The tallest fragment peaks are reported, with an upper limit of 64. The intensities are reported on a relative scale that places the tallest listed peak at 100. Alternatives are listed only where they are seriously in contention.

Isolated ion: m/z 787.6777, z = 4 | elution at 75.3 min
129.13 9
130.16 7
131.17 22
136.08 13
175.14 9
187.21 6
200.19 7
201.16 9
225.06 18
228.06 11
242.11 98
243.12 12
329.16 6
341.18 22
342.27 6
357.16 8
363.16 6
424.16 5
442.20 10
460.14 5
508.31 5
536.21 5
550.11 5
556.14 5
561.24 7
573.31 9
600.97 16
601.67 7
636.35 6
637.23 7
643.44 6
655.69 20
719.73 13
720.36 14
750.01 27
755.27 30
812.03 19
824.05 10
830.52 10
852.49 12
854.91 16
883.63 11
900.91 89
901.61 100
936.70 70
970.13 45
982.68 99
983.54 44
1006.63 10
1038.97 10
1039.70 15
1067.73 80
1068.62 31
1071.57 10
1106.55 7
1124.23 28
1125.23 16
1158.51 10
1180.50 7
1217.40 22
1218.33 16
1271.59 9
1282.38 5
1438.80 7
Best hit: IQVTGSEGELGIYPGHAPLLTAIKPGM(+15.99)IRI (0.75); alternatively IQVTGSEGELGIYPGHAPLLTAIKP(+15.99)GMIRI (0.10)
The fragments leave the site open.
Measured neutral mass: 3146.682 Da
Peak assignments under the best match: y18²⁺ (982.68), b2 (242.11), y17²⁺ (900.91), y20²⁺ or b21²⁺ (1067.73), y27³⁺ (936.70), b8-NH3 or y14²⁺ (755.27), y21²⁺ (1124.23), y21³⁺ (750.01), y23²⁺ (1217.40), b3 (341.18), y18³⁺ (655.69), y23³⁺ (812.03), b2-NH3 (225.06), y24³⁺ (854.91), imm(Y) (136.08), y16²⁺ (852.49), y15²⁺ (824.05), y7 (830.52), b4 (442.20), y19²⁺ (1038.97), b11 (1071.57), y3²⁺ (201.16), y13 (1438.80), b11²⁺ (536.21), b4-H2O (424.16)

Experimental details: The digest was prepared with trypsin. Recorded with HCD fragmentation (instrument: Orbitrap Fusion). Fragment tolerance: 0.5 m/z.